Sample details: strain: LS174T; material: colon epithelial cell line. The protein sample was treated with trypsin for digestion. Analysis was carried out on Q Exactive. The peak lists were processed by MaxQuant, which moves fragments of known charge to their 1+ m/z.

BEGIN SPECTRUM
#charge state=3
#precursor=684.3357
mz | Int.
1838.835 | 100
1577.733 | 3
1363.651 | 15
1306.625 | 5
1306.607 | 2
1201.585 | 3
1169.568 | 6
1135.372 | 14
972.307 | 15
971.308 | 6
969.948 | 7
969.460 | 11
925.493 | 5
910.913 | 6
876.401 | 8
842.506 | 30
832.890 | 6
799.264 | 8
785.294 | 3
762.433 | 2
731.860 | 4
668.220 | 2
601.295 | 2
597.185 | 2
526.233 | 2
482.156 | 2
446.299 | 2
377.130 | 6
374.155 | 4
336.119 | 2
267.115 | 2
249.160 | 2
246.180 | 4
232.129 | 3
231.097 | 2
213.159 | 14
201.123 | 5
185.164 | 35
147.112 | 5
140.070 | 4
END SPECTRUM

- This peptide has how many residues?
  It has 19 residues.

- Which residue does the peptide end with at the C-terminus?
  Lysine, written K.

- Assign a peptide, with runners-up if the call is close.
    IVSSSDVGHDEYSTQSLVK 99%

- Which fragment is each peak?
  147.11: y_1 | 185.16: a_2 | 201.12: internal SL | 213.16: b_2 | 246.18: y_2 | 377.13: internal SSSD | 446.30: y_4 | 731.86: y_13^2+ | 762.43: y_7 | 832.89: y_15^2+ | 876.40: y_16^2+ | 910.91: y_17-18^2+ | 925.49: y_8 | 969.46: y_18^2+ | 1169.57: y_10 | 1306.63: y_11 | 1363.65: y_12 | 1577.73: y_14 | 1838.84: y_17

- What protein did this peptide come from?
  Spectrin beta chain, non-erythrocytic 1 (SPTBN1, Q01082), residues 766 to 784.

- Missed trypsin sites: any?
  It has none.

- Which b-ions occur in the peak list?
  b2.